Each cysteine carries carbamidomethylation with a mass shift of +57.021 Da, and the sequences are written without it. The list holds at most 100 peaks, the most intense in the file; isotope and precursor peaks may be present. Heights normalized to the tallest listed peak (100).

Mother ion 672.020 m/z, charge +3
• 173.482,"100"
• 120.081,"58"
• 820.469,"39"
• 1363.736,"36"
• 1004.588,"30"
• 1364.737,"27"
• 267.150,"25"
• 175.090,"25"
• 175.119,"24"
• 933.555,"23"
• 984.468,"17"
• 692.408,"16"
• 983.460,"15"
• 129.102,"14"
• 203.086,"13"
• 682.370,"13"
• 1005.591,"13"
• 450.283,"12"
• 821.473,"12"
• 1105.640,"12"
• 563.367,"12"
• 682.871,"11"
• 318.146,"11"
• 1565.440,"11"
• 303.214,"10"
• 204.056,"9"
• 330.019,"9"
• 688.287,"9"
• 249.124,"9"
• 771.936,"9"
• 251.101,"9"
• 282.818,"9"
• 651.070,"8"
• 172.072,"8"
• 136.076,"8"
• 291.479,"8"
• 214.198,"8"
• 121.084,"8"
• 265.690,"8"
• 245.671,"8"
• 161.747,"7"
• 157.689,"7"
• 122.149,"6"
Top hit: MASTFIGNSTAIQELFKR (80%); else MSATFIGNSTAIQELFKR (15%)
Another sequence also explains some of the peaks.
Neutral mass: 2013.038 Da
Assigned peaks, assuming the first: 175.119 y1, 303.214 y2, 450.283 y3, 563.367 y4, 692.408 y5, 820.469 y6, 933.555 y7, 1004.588 y8, 1105.640 y9, 1363.736 y12, 682.370 y12(2+), 203.086 b2, 175.090 a2, 172.072 int GN, 249.124 int TF, 120.081 imm F, 121.084 imm F M+1, 682.871 y12(2+) M+1, 821.473 y6 M+1, 1005.591 y8 M+1, 1364.737 y12 M+1

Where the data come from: Sample origin: Homo sapiens. The sample: strain: HEK293 (PKR suppressed); material: cells; time: 48 h after transfection; extract: GFP-Trap pull-down, tryptic digest. Protease: trypsin. MS/MS acquired on Orbitrap Fusion.